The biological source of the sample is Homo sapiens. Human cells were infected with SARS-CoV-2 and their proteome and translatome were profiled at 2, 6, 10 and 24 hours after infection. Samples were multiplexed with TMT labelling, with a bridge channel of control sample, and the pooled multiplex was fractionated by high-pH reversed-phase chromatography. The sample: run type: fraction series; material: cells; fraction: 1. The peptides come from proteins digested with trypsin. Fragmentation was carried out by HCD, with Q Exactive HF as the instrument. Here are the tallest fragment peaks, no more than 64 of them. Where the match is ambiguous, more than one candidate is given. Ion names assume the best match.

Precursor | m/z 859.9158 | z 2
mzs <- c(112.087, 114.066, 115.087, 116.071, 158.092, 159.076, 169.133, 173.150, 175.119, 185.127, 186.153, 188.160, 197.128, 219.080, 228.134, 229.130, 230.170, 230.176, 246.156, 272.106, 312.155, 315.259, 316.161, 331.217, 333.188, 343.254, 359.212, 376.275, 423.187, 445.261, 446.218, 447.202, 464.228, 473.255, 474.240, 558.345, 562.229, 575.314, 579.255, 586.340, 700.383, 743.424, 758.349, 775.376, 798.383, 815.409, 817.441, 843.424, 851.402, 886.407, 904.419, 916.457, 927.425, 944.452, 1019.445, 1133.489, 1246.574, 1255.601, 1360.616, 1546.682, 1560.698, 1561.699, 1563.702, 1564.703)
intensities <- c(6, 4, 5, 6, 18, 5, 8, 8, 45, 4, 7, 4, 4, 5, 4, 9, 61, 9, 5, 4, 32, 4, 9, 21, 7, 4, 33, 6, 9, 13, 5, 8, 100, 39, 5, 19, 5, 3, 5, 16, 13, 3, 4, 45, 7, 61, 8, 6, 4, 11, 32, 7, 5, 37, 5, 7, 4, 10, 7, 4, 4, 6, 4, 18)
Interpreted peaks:
- y1, 175.12
- y2, 246.16
- y3, 333.19
- y4, 464.23
- y5, 579.26
- y7, 775.38
- y8, 904.42
- y9, 1019.45
- y10, 1133.49
- y11, 1246.57
- y12, 1360.62
- b1, 359.21
- b2, 473.26
- b3, 586.34
- b4, 700.38
- b5, 815.41
- b6, 944.45
- b9, 1255.60
- y1-NH3, 158.09
- y2-NH3, 229.13
- y3-NH3, 316.16
- y4-H2O, 446.22
- y4-NH3, 447.20
- y5-NH3, 562.23
- y7-NH3, 758.35
- y8-H2O, 886.41
- b5-NH3, 798.38
- b6-NH3, 927.43
- a1, 331.22
- a2, 445.26
- a3, 558.35
- a6, 916.46
- precursor-NH3++, 851.40
- int SA, 159.08
- int PV-CO, 169.13
- int PV, 197.13
- int MS, 219.08
- int NI, 228.13
- int PVD, 312.16
- imm. R-NH3, 112.09
- tag ion, 230.17
Possible identities: {"[TMT6plex]-ENINDEPVDMSAR": "99%"}
Chemical formula: C67[13C]4H116N19[15N]O27S; Monoisotopic mass: 1717.8144 Da; Precursor error: +1.5 ppm; Intensity explained: 85%; Bonds covered: 11 of 12; Protein match: Transcriptional repressor p66-beta (GATAD2B, Q8WXI9); Position in protein: 98-110; Organism: Homo sapiens; Precursor neutral mass: 1717.817 Da; Stretches of unproven order: P7-V8